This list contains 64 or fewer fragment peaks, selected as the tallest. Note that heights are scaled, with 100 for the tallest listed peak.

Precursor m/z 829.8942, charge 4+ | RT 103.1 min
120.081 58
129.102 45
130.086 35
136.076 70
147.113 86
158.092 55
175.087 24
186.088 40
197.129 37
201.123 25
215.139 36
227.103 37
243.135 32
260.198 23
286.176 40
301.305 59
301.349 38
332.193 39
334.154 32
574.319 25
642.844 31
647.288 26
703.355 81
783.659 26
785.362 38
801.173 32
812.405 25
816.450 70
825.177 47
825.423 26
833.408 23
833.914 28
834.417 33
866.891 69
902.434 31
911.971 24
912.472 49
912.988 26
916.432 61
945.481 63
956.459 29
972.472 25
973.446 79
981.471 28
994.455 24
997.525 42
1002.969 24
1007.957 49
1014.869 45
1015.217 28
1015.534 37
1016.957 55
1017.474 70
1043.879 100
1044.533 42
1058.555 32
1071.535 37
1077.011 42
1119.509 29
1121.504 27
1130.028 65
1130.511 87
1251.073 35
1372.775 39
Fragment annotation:
147.113: y1
332.193: y3
574.319: y5
703.355: y6
816.450: y7
945.481: y8
1058.555: y9
642.844: y11 2+
647.288: b11 2+
785.362: b13 2+
866.891: b14 2+
916.432: b15 2+
973.446: b16 2+
1016.957: b17 2+
1130.028: b19 2+
1251.073: b21 2+
129.102: y1-H2O
130.086: y1-NH3
201.123: y2-NH3
1007.957: b17-H2O 2+
1121.504: b19-NH3 2+
136.076: immonium Y
Call: DGYENARRLCDLYYVNSPELELEELNAK
Conf.: 90%
Modifications: none
Chemical formula: C144H222N38O50S
Calculated monoisotopic mass: 3315.5718 Da
Precursor mass error: -7.3 ppm
Precursor neutral mass: 3315.548 Da

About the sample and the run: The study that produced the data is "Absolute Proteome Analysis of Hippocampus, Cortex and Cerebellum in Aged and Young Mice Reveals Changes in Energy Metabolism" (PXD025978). The sample comes from Mus musculus. The sample: strain: C57BL/10J; extract: SDS lysate, MED FASP LysC and trypsin digest. The digest was prepared with trypsin. Instrument and fragmentation method: Q Exactive HF, HCD.